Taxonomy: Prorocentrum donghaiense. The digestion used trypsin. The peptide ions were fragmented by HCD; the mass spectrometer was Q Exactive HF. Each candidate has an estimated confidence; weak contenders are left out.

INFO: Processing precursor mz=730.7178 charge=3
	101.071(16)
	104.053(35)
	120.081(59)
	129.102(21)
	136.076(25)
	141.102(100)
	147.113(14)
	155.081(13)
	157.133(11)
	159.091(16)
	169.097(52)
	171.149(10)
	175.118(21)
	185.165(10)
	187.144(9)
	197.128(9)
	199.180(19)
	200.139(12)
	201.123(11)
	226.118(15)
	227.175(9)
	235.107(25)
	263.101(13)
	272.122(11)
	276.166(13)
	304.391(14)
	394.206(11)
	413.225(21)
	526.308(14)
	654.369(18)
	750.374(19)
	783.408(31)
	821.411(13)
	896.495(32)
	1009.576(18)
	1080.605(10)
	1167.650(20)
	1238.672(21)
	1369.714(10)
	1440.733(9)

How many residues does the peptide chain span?
It contains 22 residues.

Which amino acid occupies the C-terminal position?
The residue is arginine (R).

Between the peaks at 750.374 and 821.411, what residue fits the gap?
The step is 71.037; alanine (A) has residue mass 71.037 and matches it.

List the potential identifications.
APPGAAGVEAMASALLEQIHTR (0.99)

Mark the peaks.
{"175.118": "y1", "276.166": "y2", "413.225": "y3", "526.308": "y4", "654.369": "y5", "783.408": "y6", "896.495": "y7", "1009.576": "y8", "1080.605": "y9", "1167.650": "y10", "1238.672": "y11", "1369.714": "y12", "169.097": "b2", "394.206": "b5", "750.374": "b9", "821.411": "b10", "141.102": "a2", "155.081": "int. PG", "199.180": "int. LL-CO", "226.118": "int. PGA", "227.175": "int. LL", "101.071": "imm(Q)", "104.053": "imm(M)"}